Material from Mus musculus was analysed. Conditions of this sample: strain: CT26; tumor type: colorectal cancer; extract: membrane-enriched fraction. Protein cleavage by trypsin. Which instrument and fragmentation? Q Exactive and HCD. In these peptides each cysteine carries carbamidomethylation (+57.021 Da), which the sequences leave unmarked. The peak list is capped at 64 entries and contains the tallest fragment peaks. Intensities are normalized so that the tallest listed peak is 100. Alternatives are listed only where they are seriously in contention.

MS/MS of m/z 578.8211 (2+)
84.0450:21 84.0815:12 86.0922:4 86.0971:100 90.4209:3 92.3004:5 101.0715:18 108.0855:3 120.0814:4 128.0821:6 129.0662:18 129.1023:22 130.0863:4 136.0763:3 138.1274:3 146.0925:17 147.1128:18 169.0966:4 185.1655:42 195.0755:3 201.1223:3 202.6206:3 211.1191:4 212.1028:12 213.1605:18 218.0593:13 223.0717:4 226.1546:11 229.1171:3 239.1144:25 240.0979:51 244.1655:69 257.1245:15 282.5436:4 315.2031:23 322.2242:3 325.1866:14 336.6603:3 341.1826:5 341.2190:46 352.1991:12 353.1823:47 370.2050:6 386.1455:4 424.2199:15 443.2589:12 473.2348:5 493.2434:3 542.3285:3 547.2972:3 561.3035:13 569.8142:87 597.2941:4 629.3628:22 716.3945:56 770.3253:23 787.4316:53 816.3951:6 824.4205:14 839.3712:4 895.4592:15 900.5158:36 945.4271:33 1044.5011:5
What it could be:
1. QQLASSVQAPK, 99%
Mods: none
Calculated mass: 1155.6248 Da
Precursor mass error: +2.5 ppm
Backbone bonds with an ion: 9 of 10
Taxon: Mus musculus
Neutral mass: 1155.628 Da
Residues whose order the peaks leave open: none
Fragment matches: 147.11 -> y1; 244.17 -> y2; 315.20 -> y3; 443.26 -> y4; 542.33 -> y5; 629.36 -> y6; 716.39 -> y7; 787.43 -> y8; 900.52 -> y9; 257.12 -> b2; 370.21 -> b3; 129.10 -> y1-H2O; 130.09 -> y1-NH3; 226.15 -> y2-H2O; 239.11 -> b2-H2O; 240.10 -> b2-NH3; 352.20 -> b3-H2O; 353.18 -> b3-NH3; 424.22 -> b4-NH3; 597.29 -> b6-H2O; 824.42 -> b8-H2O; 895.46 -> b9-H2O; 101.07 -> a1; 569.81 -> parent-H2O++; 169.10 -> internal AP; 84.05 -> Imm-Q-NH3; 84.08 -> Imm-K-NH3; 86.10 -> Imm-L/I